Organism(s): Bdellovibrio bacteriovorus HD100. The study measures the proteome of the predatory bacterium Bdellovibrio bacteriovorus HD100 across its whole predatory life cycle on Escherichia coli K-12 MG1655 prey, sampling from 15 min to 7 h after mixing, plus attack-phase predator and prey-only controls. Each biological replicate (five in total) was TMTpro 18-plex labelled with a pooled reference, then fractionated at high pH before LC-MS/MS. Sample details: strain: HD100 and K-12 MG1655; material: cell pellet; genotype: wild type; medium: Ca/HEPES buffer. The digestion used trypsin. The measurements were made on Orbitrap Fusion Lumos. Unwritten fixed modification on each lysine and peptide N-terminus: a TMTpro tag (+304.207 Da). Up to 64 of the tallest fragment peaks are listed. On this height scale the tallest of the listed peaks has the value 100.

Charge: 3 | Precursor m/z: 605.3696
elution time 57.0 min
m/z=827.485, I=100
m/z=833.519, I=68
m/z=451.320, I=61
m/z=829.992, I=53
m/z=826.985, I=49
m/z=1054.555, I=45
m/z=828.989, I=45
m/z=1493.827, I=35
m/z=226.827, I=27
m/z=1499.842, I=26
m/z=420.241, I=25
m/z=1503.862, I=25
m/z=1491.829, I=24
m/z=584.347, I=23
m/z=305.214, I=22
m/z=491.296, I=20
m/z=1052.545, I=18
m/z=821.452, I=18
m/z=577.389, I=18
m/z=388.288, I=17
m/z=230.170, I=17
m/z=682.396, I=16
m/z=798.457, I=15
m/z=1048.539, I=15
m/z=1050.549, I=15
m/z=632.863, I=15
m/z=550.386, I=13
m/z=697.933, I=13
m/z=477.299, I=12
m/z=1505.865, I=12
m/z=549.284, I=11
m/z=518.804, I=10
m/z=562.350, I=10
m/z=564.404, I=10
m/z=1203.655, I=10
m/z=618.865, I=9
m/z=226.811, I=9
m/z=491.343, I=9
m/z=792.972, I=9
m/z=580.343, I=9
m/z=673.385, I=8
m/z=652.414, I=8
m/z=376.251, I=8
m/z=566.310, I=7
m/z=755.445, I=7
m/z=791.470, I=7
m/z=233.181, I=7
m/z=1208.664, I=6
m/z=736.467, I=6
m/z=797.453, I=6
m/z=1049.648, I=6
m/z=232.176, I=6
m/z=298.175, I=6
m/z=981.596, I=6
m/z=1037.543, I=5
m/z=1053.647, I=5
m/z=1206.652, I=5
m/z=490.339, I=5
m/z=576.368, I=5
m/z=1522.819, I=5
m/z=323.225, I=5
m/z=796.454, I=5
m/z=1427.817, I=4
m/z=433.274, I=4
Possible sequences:
1. DEKPWVK [99%]
Modified residues: only the fixed ones
Chemical formula: C66[13C]21H139N13[15N]6O21
Calculated mass: 1813.0920 Da
Mass error: -2.7 ppm
Explained intensity: 25%
Cleavages seen: 6 of 6
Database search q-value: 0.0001
Neutral mass: 1813.087 Da
Order taken from the database: none
Peaks accounted for:
y4 833.519
y1 451.320
b1 420.241
cleaved tag 305.214
b3(2+) 491.296
b6(2+) 682.396
b5(2+) 632.863
y2 550.386
y6(2+) 697.933
b2 549.284
b6-H2O(2+) 673.385
y3 736.467